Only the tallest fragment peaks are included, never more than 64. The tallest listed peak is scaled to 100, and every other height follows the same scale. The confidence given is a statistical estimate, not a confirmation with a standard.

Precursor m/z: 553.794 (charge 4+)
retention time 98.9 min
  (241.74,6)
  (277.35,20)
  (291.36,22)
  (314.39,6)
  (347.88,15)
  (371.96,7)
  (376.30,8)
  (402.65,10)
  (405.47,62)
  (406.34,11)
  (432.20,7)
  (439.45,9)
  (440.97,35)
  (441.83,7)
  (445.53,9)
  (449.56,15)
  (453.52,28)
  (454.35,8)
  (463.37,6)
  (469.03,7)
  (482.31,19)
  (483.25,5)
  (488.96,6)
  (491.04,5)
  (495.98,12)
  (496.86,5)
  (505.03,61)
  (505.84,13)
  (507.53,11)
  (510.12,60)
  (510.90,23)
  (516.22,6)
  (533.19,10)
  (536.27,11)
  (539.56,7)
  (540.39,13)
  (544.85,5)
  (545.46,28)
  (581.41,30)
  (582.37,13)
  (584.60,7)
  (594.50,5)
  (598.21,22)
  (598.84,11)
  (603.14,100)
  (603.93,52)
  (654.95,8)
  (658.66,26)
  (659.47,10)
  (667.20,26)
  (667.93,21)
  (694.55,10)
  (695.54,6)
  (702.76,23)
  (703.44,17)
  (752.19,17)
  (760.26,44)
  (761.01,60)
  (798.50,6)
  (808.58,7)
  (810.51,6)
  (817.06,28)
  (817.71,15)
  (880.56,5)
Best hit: (+229.16)-HDVLDAQWLYDNHK(+229.16) - firm
Modifications: a TMT 6/10/11-plex tag on the N-terminus and a TMT 6/10/11-plex tag on K14
Elemental formula: C95[13C]8H152N24[15N]2O28
Monoisotopic mass: 2211.1478 Da
Matched intensity: 53%
Bonds covered: 10 of 13
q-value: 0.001
Source protein: H/ACA ribonucleoprotein complex subunit DKC1 (DKC1, O60832)
Position in protein: 264-277
Residues the ladder does not order: H1-D2, Y10-D11, N12-H13
Identified fragments:
  (241.74,6) b2^2+
  (277.35,20) none
  (291.36,22) b3^2+
  (314.39,6) y3^2+
  (347.88,15) b4^2+
  (371.96,7) none
  (376.30,8) y1
  (402.65,10) none
  (405.47,62) b5^2+
  (406.34,11) none
  (432.20,7) none
  (439.45,9) none
  (440.97,35) b6^2+
  (441.83,7) none
  (445.53,9) none
  (449.56,15) none
  (453.52,28) y5^2+
  (454.35,8) none
  (463.37,6) none
  (469.03,7) none
  (482.31,19) b2
  (483.25,5) b2 iso1
  (488.96,6) none
  (491.04,5) none
  (495.98,12) b7-H2O^2+
  (496.86,5) none
  (505.03,61) b7^2+
  (505.84,13) none
  (507.53,11) none
  (510.12,60) y6^2+
  (510.90,23) none
  (516.22,6) none
  (533.19,10) none
  (536.27,11) none
  (539.56,7) none
  (540.39,13) none
  (544.85,5) none
  (545.46,28) none
  (581.41,30) b3
  (582.37,13) b3 iso1
  (584.60,7) none
  (594.50,5) none
  (598.21,22) b8^2+
  (598.84,11) none
  (603.14,100) y7^2+
  (603.93,52) none
  (654.95,8) none
  (658.66,26) none
  (659.47,10) none
  (667.20,26) y8^2+
  (667.93,21) none
  (694.55,10) b4
  (695.54,6) b4 iso1
  (702.76,23) y9^2+
  (703.44,17) none
  (752.19,17) none
  (760.26,44) y10^2+
  (761.01,60) none
  (798.50,6) none
  (808.58,7) none
  (810.51,6) none
  (817.06,28) none
  (817.71,15) none
  (880.56,5) b6

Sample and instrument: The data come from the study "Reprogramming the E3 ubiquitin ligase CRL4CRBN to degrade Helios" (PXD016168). The origin of the sample is Homo sapiens. Recorded for this sample: run type: fraction series; strain: Jurkat; material: cells; health: T-cell acute lymphoblastic leukemia cell line; time: 4 hours; tmt channels: vehicle (DMSO) x3, ALV1 1 µM, ALV2 1 µM; fraction: 22. The peptides come from proteins digested with trypsin. Fragmentation was carried out by CID, with Orbitrap Fusion Lumos as the instrument. Low-resolution MS/MS; allow 0.5 m/z on fragment masses.